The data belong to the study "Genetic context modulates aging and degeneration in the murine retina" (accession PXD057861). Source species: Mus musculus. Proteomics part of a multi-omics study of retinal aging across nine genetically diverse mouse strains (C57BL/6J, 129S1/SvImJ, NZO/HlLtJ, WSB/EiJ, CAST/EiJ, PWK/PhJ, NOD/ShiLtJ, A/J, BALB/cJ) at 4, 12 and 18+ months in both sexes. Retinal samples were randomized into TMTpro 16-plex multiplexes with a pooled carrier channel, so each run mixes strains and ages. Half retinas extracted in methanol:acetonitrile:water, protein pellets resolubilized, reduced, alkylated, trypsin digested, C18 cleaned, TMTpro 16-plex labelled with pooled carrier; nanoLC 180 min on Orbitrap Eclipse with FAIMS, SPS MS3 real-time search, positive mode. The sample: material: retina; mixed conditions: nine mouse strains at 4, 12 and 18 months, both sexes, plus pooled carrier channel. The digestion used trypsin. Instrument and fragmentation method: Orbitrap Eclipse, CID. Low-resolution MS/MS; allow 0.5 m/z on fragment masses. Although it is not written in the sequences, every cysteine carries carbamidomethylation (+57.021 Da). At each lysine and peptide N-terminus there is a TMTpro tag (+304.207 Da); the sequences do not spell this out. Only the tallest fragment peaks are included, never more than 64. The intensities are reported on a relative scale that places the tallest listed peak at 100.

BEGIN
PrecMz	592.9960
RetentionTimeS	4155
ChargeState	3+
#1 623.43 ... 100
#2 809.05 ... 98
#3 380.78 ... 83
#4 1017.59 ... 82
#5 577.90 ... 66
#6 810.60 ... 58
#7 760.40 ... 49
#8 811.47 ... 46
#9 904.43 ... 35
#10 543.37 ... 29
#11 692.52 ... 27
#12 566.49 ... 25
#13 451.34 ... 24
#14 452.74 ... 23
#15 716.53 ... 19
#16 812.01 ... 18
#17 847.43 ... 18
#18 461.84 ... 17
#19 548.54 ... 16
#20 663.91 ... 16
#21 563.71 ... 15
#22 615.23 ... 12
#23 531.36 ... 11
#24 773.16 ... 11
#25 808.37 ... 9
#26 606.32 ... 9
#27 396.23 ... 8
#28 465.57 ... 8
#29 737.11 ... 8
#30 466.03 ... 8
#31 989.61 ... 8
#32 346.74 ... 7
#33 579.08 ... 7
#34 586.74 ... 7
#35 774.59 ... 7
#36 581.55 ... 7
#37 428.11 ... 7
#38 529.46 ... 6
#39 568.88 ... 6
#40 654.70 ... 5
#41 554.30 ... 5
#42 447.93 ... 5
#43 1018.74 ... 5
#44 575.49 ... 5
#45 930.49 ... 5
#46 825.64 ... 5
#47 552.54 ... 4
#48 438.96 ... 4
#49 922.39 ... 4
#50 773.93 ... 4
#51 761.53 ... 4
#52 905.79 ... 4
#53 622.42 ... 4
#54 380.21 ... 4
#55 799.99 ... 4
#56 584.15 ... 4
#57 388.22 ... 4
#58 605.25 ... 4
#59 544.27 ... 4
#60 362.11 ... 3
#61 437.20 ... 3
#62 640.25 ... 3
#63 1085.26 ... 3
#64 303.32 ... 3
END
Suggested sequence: GWPAMGIHGDK
ID confidence: 99%
Formula: C68[13C]14H127N17[15N]4O20S
Calculated monoisotopic mass: 1775.9638 Da
Mass error: +1.3 ppm
Matched intensity: 54%
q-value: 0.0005
From protein: Probable ATP-dependent RNA helicase DDX5 (Ddx5, Q61656)
Location: 365-375
Interpreted peaks: 380.78 [y4 2+]; 437.20 [y5 2+]; 451.34 [y1]; 452.74 [b6 2+]; 465.57 [y6 2+]; 531.36 [y7 2+]; 548.54 [b2 or y2-H2O]; 566.49 [y2]; 577.90 [b8 2+]; 615.23 [y9 2+]; 623.43 [y3]; 663.91 [b10 2+]; 716.53 [b4]; 760.40 [y4]; 761.53 [y4 M+1]; 847.43 [b5]; 904.43 [b6]; 930.49 [y6]; 1017.59 [b7]; 1018.74 [b7 M+1]